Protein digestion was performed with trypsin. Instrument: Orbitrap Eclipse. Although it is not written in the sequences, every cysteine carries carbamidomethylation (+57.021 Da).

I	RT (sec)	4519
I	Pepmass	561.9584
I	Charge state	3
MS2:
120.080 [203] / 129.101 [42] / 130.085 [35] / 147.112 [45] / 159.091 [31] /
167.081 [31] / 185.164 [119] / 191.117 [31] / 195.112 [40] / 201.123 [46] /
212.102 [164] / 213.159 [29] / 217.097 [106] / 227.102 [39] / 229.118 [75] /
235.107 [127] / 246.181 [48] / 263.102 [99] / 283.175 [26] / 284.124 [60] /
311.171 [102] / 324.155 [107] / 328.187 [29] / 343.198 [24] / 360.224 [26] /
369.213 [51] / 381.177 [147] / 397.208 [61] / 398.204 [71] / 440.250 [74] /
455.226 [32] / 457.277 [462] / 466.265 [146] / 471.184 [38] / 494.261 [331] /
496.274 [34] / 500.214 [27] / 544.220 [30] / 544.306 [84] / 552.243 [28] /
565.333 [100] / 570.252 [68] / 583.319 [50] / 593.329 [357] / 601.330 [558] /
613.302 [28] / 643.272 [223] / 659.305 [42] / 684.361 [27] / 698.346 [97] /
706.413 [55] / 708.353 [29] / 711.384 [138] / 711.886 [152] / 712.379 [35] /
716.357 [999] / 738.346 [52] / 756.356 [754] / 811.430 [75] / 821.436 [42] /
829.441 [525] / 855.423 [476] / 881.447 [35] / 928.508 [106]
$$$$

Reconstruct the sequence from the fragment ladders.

The precursor ion at m/z 561.9584 carries charge 3+, so its neutral mass is 1682.853 Da.

Stepping through the y ions from the C-terminus, beginning from water plus a proton (19.018):
y1 147.112: +128.094 = K
y2 246.181: +99.069 = V
y3 360.224: +114.043 = N
y4 457.277: +97.053 = P
y5 544.306: +87.029 = S
y6 601.330: +57.024 = G
y7 716.357: +115.027 = D
y8 829.441: +113.084 = L/I
y9 928.508: +99.067 = V
Remainder from the last y ion to MH+: 755.35 = unidentified residues

b series, read from the N-terminus, beginning at a proton (1.007):
b2 263.102: +262.095 = possibly D + F, or M + M
b ion 643.272: +380.170 = unidentified residues
b ion 756.356: +113.084 = L/I
b ion 855.423: +99.067 = V

Reading, N- to C-terminus: <262.095><380.170>LVLDGSPNVK (unresolved stretches are given as masses). Leu and Ile weigh the same, so both are written L.

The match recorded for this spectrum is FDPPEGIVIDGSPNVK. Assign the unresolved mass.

262.095 Da is FD, whose residues add up to 262.095.
380.170 Da is PPEG, whose residues add up to 380.170.
Its calculated mass is 1682.852 Da, and the precursor gives 1682.853.

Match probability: 0.99
Peaks accounted for:
120.080,F immonium
129.101,y1-18
130.085,y1-17
147.112,y1
185.164,internal-IV-28
195.112,internal-PP
201.123,internal-ID-28
212.102,internal-PN
213.159,internal-IV
227.102,internal-PE
229.118,internal-ID
235.107,a2
246.181,y2
263.102,b2
284.124,internal-PEG
311.171,internal-PNV
324.155,internal-PPE
328.187,internal-VID
343.198,y3-17
360.224,y3
381.177,internal-PPEG
397.208,internal-PEGI
398.204,internal-SPNV
440.250,y4-17
457.277,y4
494.261,internal-PPEGI
496.274,internal-PEGIV
544.306,y5
583.319,y6-18
593.329,internal-PPEGIV
601.330,y6
643.272,b6
698.346,y7-18
711.384,y14(2+)
711.886,y14(2+) iso1
716.357,y7
738.346,b7-18
756.356,b7
811.430,y8-18
829.441,y8
855.423,b8
928.508,y9